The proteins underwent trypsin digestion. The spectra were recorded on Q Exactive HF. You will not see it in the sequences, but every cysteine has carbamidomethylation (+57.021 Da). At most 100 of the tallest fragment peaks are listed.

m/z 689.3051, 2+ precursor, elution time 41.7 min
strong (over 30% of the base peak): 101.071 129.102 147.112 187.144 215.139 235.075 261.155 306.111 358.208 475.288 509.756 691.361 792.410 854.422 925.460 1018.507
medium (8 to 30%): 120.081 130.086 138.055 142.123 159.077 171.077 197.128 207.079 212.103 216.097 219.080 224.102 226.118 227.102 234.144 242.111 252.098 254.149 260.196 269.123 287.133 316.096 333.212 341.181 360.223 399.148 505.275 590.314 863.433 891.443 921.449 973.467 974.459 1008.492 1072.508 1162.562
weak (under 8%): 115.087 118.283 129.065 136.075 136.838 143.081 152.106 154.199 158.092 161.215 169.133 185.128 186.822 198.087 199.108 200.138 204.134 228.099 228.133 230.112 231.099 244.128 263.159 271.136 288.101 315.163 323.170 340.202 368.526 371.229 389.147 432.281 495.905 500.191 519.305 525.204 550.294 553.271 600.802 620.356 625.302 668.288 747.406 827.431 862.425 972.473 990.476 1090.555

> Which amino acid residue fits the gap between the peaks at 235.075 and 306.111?
The peaks are 71.036 apart, matching alanine (A) with residue mass 71.037.

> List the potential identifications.
- M(ox)SAM(ox)AYTDSQLK: almost certain

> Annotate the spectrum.
- immonium Q, 101.07
- y1-18, 129.10
- y1-17, 130.09
- immonium Y, 136.08
- y1, 147.11
- b2-64, 171.08
- a2, 207.08
- b2, 235.08
- b3-64, 242.11
- y2, 260.20
- b3-18, 288.10
- b3, 306.11
- y3-17, 371.23
- b4-64, 389.15
- y4, 475.29
- y5, 590.31
- y6, 691.36
- y7, 854.42
- y8, 925.46
- y9-64, 1008.49

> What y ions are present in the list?
y1, y2, y4, y5, y6, y7 and y8.

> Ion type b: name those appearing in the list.
b2 and b3.